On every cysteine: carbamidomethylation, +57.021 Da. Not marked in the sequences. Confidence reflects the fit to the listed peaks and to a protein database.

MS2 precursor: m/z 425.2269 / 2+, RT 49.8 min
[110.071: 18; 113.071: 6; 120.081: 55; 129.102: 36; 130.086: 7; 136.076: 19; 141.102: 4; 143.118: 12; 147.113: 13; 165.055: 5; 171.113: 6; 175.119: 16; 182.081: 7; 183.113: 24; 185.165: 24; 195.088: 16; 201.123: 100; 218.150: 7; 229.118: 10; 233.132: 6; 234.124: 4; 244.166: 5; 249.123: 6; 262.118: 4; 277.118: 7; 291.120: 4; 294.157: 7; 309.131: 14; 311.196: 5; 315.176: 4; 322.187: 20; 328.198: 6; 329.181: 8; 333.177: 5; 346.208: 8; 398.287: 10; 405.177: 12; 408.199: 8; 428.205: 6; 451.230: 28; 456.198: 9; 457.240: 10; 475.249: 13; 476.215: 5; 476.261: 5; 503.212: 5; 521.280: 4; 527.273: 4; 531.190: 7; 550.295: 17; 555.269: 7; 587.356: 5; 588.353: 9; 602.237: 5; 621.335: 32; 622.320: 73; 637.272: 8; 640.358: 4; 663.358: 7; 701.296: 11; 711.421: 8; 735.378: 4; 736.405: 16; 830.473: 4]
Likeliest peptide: EVAVEFR
P(correct): 98%
Precursor error: +0.0 ppm
Explained intensity: 33%
Observed mass: 848.439 Da
Order taken from the database: E1-V2
Peak labels: 120.081: Imm-F; 175.119: y(1); 201.123: a(2); 229.118: b(2); 322.187: y(2); 451.230: y(3); 550.295: y(4); 621.335: y(5)

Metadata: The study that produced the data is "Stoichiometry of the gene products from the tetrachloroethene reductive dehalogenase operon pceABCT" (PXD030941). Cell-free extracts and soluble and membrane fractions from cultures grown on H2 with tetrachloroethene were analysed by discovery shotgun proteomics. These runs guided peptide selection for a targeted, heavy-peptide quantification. Protease used: trypsin. Spectra were acquired on Orbitrap Exploris 480.